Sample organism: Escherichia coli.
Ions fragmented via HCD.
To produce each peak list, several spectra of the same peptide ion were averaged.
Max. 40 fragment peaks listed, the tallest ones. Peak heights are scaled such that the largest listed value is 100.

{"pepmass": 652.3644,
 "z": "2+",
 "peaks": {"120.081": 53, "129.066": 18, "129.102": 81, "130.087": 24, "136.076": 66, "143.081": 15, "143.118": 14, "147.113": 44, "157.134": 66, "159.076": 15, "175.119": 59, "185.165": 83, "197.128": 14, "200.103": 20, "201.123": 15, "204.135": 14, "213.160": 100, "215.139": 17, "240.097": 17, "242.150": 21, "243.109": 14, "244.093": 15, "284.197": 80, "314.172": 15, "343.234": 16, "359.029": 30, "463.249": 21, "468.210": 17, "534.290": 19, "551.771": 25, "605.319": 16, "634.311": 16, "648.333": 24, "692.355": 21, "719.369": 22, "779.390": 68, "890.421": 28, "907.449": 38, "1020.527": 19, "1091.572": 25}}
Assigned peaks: y1 +K (147.113) | y5 (463.249) | y6 +A (534.290) | y7 +A (605.319) | y8 +S (692.355) | y9 +S (779.390) | y10 +Q (907.449) | y11 +L (1020.527) | y12 +A (1091.572) | b2 +VL (213.160) | b3 +A (284.197) | y1-H2O (129.102) | y1-NH3 (130.087) | y10-NH3 (890.421) | a2 (185.165) | int(AG) (129.066) | int(AA) (143.081) | int(SA) (159.076) | int(AAG) (200.103) | int(LQ) (242.150)
Suggested sequence: VLALQSSAAGSATK
ID confidence: 99%
Molecular formula: C55H98N16O20
Calculated mass: 1302.7143 Da
Intensity explained: 59%
Bond coverage: 9 of 13